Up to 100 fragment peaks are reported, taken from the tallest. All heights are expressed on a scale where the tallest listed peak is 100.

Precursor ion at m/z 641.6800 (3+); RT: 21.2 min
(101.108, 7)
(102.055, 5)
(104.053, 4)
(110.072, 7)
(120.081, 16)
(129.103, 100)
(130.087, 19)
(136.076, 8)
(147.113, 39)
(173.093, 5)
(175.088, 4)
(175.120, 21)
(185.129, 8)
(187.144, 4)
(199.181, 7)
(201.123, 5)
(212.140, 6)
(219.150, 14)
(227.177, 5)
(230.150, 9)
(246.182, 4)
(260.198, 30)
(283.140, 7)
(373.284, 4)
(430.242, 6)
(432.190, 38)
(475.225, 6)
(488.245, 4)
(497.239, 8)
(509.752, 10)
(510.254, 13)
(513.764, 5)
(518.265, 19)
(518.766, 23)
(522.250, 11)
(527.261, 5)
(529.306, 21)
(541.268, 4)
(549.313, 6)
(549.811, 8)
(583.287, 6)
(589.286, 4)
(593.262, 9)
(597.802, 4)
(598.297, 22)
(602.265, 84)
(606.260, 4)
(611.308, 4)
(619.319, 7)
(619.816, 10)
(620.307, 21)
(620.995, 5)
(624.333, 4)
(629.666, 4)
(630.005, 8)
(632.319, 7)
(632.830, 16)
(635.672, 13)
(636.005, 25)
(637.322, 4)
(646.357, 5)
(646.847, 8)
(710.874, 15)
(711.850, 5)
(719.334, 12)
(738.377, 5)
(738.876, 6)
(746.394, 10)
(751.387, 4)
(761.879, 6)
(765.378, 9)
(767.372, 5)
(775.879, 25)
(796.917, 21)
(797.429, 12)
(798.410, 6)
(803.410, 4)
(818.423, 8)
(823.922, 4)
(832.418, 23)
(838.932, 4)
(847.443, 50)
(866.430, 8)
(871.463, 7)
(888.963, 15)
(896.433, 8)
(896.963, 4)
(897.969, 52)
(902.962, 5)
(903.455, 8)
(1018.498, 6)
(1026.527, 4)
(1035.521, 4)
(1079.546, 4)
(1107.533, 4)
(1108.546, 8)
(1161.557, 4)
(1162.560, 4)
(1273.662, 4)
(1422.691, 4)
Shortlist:
1. KTTTAFTDGDRGGELILK [very high]
Mods: none
Share of listed intensity explained: 46%
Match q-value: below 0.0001
Protein: DNA primase DnaG (dnaG, Q6LXR3)
Neutral mass: 1922.018 Da
Fragment annotation: 101.108 a1, 102.055 immonium E, 120.081 immonium F, 129.103 y1-H2O, 130.087 y1-NH3, 147.113 y1, 187.144 y3²⁺, 212.140 b2-H2O, 230.150 b2, 260.198 y2, 373.284 y3, 529.306 y10²⁺, 589.286 b11-NH3²⁺, 635.672 p-H2O³⁺, 636.005 p-NH3³⁺, 710.874 y13²⁺, 719.334 b14²⁺, 746.394 y14²⁺, 767.372 b15-NH3²⁺, 775.879 b15²⁺, 796.917 y15²⁺, 832.418 b16²⁺, 838.932 y16-NH3²⁺, 847.443 y16²⁺, 866.430 b8, 888.963 b17²⁺, 897.969 y17²⁺, 1273.662 y12

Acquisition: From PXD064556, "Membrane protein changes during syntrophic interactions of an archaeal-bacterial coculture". Species in the dataset: Nitratidesulfovibrio vulgaris str. Hildenborough and Methanococcus maripaludis S2. The protease used was trypsin. MS2 spectra: HCD, acquired on Orbitrap Exploris 480.